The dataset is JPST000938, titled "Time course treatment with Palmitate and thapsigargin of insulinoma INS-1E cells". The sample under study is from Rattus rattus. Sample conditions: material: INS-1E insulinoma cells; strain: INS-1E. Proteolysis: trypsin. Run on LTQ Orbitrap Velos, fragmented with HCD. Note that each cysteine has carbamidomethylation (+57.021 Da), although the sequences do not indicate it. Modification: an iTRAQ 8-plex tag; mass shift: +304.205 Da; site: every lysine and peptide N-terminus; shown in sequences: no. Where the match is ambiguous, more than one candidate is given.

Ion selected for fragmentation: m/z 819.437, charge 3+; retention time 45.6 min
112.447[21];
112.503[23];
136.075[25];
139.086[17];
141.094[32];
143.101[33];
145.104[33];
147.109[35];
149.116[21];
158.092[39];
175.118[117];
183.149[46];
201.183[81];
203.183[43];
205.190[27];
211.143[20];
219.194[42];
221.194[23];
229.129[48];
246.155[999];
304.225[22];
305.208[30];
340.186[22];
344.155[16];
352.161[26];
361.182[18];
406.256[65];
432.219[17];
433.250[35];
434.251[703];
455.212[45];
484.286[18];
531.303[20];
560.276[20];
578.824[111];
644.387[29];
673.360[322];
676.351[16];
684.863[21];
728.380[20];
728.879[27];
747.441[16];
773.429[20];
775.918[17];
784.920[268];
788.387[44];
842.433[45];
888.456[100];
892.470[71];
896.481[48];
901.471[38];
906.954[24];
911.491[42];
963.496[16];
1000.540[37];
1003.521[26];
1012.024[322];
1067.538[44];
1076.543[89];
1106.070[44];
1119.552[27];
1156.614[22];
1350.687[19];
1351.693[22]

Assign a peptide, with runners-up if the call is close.
EPIEDLSPDRVLDLQADAR 99%

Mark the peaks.
175.118 [y1 +R]; 246.155 [y2 +A]; 361.182 [y3 +D]; 432.219 [y4 +A]; 560.276 [y5 +Q]; 673.360 [y6 +L]; 788.387 [y7 +D]; 901.471 [y8 +L]; 1000.540 [y9 +V]; 578.824 [y10++ +R]; 684.863 [y12++ +PD]; 728.380 [y13++ +S]; 784.920 [y14++ +L]; 842.433 [y15++ +D]; 906.954 [y16++ +E]; 963.496 [y17++ +I]; 1012.024 [y18++ +P]; 434.251 [b1 +E]; 531.303 [b2 +P]; 644.387 [b3 +I]; 773.429 [b4 +E]; 888.456 [b5 +D]; 728.879 [b10++]; 892.470 [b13++ +VLD]; 1106.070 [b17++]; 158.092 [y1-NH3]; 229.129 [y2-NH3]; 344.155 [y3-NH3]; 1351.693 [y12-NH3]; 676.351 [y12-NH3++]; 775.918 [y14-H2O++]; 406.256 [a1]; 183.149 [int(PI-CO)]; 211.143 [int(PI)]; 340.186 [int(PIE)]; 455.212 [int(PIED)]; 484.286 [int(DRVL)]; 305.208 [whole tag]